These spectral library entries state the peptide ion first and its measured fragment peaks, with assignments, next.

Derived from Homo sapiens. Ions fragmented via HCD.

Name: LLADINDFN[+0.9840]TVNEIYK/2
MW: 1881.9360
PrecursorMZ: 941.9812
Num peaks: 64
120.081 19 imm. F
129.102 29 y1-H2O+
130.086 11 y1-NH3+
136.076 13 imm. Y
147.113 27 y1+
159.092 10
175.119 14
183.113 9 TV-H2O internal
187.071 8 AD internal
199.108 8
199.181 100 a2+
200.139 12 IN-CO internal
201.123 22 TV internal
227.175 80 b2+
228.134 12 IN internal
229.118 14 DI internal
240.098 17
244.092 11 NE internal
258.109 18
260.197 8
284.124 18
298.211 12 b3+
300.156 46 LAD internal
310.176 31 y2+
342.202 7
343.162 12 DIN internal
354.141 32
355.125 15
357.177 10 NEI internal
369.213 9
372.153 14
385.244 10 a4+
397.208 8
413.240 48 b4+
423.260 16 y3+
426.236 10
439.231 19
440.214 7
454.230 8
467.225 9
485.235 8
498.327 7
552.302 14 y4+
666.345 22 y5+
765.416 10 y6+
866.458 17 y7+
871.447 7
888.454 8
889.457 8
935.374 7
980.503 8
981.493 10 y8+
987.525 10
1128.563 15 y9+
1152.585 8
1217.613 37 b11+
1243.600 12
1299.658 23
1316.681 21
1357.626 23 y11+
1398.724 13
1471.717 9
1486.796 8
1585.740 8 y13+
Assignment confidence: fairly confident

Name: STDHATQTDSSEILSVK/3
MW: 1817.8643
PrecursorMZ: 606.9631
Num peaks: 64
147.113 14 y1+
189.087 13 b2+
217.082 21 TD internal
226.082 6
239.094 6
243.109 20
306.639 5
315.646 6
333.214 44 y3+
342.177 6
353.150 5
353.645 6
362.157 16 b7-H2O++
362.652 5 b7-NH3++
371.161 20 b7++
388.231 6 y7++
396.981 9
399.176 7
404.170 5
412.680 21 b8-H2O++
421.685 16 b8++
446.298 28 y4+
461.684 5
470.193 27 b9-H2O++
479.199 44 b9++
505.202 5
512.208 7 b5+
513.709 22 b10-H2O++
522.714 23 b10++
530.775 6 y10-H2O++
531.288 5
548.721 5
557.231 6 b11-H2O++
559.382 50 y5+
563.956 5
583.274 6
588.953 13
594.810 5 y11-H2O++
594.959 42
600.960 75 p-H2O+++
612.740 5
613.259 30 b6+
621.753 10 b12-H2O++
630.752 7 b12++
631.835 5
688.422 56 y6+
705.344 6
723.304 11 b7-H2O+
740.866 44
741.315 35 b7+
775.457 73 y7+
790.400 68
824.357 5 b8-H2O+
842.370 15 b8+
859.420 7
862.490 100 y8+
957.398 24 b9+
959.505 7 y9-H2O+
977.515 42 y9+
979.504 5
1060.561 6 y10-H2O+
1078.560 24 y10+
1113.444 5 b11-H2O+
1260.502 12 b12+
Assignment confidence: confident

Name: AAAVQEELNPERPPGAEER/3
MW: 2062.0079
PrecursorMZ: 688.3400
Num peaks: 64
115.086 10 a2+
143.082 26 b2+
143.117 9 AV-CO internal
169.097 9
171.112 3 AV internal
175.118 14 y1+
201.123 3
214.100 3
214.119 54 b3+
228.134 4 VQ internal
242.148 9 AAV internal
268.164 3
282.144 4
284.008 12
285.191 16 a4+
300.154 4
304.161 12 y2+
312.165 3
313.185 14 b4+
315.042 21
329.191 5
330.195 6
387.186 3
456.238 3 y8++
471.986 3
496.987 14
497.258 3
507.973 10
539.005 5
569.286 39 y10++
572.322 12
578.277 9
578.615 13
584.281 12
626.305 12 y11++
632.313 5
635.522 3
669.344 3
679.318 4
682.335 3 p-H2O+++
682.852 26 y12++
738.358 4 y13-H2O++
747.369 30 y13++
755.366 17 y7+
803.378 4 y14-NH3++
811.891 66 y14++
832.406 12
866.909 20 y15-H2O++
867.414 53 y15-NH3++
875.920 100 y15++
902.443 4
903.432 4
925.458 25 y16++
946.419 4
960.988 17
961.474 21
990.477 12
996.492 4 y18++
1077.513 17
1078.503 5
1091.757 3
1225.676 3
1319.644 4
1991.252 3
Assignment confidence: fairly confident

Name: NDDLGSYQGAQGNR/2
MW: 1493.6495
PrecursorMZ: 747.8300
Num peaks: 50
129.271 1
136.076 3 imm. Y
143.046 2
167.046 2
169.474 2
175.120 13 y1+
179.549 1
180.179 2
184.072 4
185.056 3
195.040 8
201.124 5
202.083 3 a2+
213.051 21 b2-NH3+
230.078 67 b2+
247.000 2
286.068 3
289.163 2 y2+
302.669 2
310.067 9
311.148 2
326.136 3
327.095 11 b3-H2O+
328.079 18 b3-NH3+
345.105 64 b3+
346.184 16 y3+
357.108 2
370.087 2
452.176 2
457.220 4 y4-NH3+
458.195 2 b4+
470.188 5
474.244 18 y4+
498.190 3 b5-NH3+
545.285 11 y5+
585.279 3 y6-NH3+
602.305 69 y6+
712.350 3
713.340 15 y7-NH3+
723.219 3
730.362 37 y7+
793.363 3
893.430 35 y8+
980.457 33 y9+
1019.469 12 y10-H2O+
1037.478 100 y10+
1150.562 20 y11+
1175.888 3
1239.042 3
1265.596 9 y12+
Assignment confidence: fairly confident